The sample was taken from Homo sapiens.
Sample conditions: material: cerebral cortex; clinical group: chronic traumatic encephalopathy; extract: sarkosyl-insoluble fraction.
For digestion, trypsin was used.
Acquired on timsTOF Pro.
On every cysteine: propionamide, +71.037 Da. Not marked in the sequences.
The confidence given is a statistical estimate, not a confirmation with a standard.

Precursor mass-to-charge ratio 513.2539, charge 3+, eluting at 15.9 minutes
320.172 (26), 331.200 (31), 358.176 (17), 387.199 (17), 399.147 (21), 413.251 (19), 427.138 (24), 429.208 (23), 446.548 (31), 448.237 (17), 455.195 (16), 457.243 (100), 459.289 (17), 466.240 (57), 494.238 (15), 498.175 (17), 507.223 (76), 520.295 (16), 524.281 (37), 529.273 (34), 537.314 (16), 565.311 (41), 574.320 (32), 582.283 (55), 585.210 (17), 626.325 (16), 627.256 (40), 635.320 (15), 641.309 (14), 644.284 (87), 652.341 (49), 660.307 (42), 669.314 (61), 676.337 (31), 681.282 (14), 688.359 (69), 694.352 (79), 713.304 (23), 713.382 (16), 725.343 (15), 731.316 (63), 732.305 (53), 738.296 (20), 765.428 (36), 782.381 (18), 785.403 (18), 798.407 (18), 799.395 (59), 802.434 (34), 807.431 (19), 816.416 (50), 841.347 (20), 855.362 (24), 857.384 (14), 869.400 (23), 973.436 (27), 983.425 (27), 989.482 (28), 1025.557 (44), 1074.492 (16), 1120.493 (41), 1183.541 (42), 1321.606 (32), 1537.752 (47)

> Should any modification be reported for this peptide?
None.

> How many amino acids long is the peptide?
The peptide has 13 residues.

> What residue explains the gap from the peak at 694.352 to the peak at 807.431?
The spacing comes out at 113.079. That corresponds to leucine or isoleucine (L/I), residue mass 113.084.

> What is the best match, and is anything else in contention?
SLHQVEISHCDAK (confidence 99%)

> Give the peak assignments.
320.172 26 b3-H2O
331.200 31 ?
358.176 17 ?
387.199 17 ?
399.147 21 internal SHC
413.251 19 ?
427.138 24 internal HCD
429.208 23 ?
446.548 31 y11 3+
448.237 17 b4-H2O
455.195 16 ?
457.243 100 ?
459.289 17 ?
466.240 57 b4
494.238 15 internal HQVE
498.175 17 internal HCDA
507.223 76 y4
520.295 16 ?
524.281 37 ?
529.273 34 ?
537.314 16 a5
565.311 41 b5
574.320 32 ?
582.283 55 ?
585.210 17 ?
626.325 16 ?
627.256 40 y5-NH3
635.320 15 ?
641.309 14 ?
644.284 87 y5
652.341 49 ?
660.307 42 y11-H2O 2+
669.314 61 y11 2+
676.337 31 b6-H2O
681.282 14 ?
688.359 69 ?
694.352 79 b6
713.304 23 y6-H2O
713.382 16 ?
725.343 15 ?
731.316 63 y6
732.305 53 ?
738.296 20 ?
765.428 36 ?
782.381 18 ?
785.403 18 ?
798.407 18 ?
799.395 59 ?
802.434 34 ?
807.431 19 b7
816.416 50 ?
841.347 20 ?
855.362 24 ?
857.384 14 ?
869.400 23 ?
973.436 27 y8
983.425 27 ?
989.482 28 ?
1025.557 44 ?
1074.492 16 ?
1120.493 41 ?
1183.541 42 y10-NH3
1321.606 32 ?
1537.752 47 precursor